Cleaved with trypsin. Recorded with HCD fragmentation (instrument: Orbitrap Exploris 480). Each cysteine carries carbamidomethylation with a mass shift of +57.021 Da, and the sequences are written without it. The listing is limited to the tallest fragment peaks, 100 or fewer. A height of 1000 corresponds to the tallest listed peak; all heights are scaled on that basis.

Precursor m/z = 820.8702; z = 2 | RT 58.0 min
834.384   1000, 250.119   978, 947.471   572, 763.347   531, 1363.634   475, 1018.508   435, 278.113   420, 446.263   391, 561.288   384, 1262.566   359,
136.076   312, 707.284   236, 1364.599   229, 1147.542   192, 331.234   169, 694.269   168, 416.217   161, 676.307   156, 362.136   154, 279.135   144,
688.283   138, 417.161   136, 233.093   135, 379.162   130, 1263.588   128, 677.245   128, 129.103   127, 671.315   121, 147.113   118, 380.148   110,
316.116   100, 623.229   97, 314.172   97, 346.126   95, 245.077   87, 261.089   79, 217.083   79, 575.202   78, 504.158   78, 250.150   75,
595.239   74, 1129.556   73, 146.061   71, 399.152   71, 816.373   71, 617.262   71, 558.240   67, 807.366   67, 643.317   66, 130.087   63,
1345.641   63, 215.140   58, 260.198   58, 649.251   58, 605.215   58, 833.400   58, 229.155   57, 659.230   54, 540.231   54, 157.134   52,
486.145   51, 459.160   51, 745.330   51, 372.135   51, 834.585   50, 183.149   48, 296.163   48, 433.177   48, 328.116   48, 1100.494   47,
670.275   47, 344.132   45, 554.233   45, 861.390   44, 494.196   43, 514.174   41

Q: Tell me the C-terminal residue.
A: Lysine, i.e. K.

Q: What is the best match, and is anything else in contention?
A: NYTDEAIASDN(deam)DAIK
Match probability: 0.99

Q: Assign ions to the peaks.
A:
129.103	y1-H2O
130.087	y1-NH3
136.076	imm. Y
147.113	y1
217.083	int TD
245.077	int DE
250.119	a2
260.198	y2
261.089	b2-NH3
278.113	b2
296.163	int EAI-H2O
314.172	int EAI
316.116	int DEA
328.116	int TDE-H2O
331.234	y3
346.126	int TDE
362.136	b3-NH3
379.162	b3
380.148	int YTD
417.161	int TDEA
446.263	y4
494.196	b4
561.288	y5
595.239	a5
605.215	b5-H2O
623.229	b5
676.307	y6
677.245	b6-NH3
694.269	b6
745.330	y7-H2O
763.347	y7
807.366	b7
816.373	y8-H2O
834.384	y8
947.471	y9
1018.508	y10
1129.556	y11-H2O
1147.542	y11
1262.566	y12
1363.634	y13

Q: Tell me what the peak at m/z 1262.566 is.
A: The peak at m/z 1262.566 is the ion y12, which here means the last 12 residues (DEAIASDNDAIK), charge 1+.

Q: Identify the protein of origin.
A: Proteasome subunit alpha type (psma8, Q6P0I2), residues 177 to 191.

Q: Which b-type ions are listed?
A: b2, b3, b4, b5, b6 and b7.

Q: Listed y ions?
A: y1, y2, y3, y4, y5, y6, y7, y8, y9, y10, y11, y12 and y13.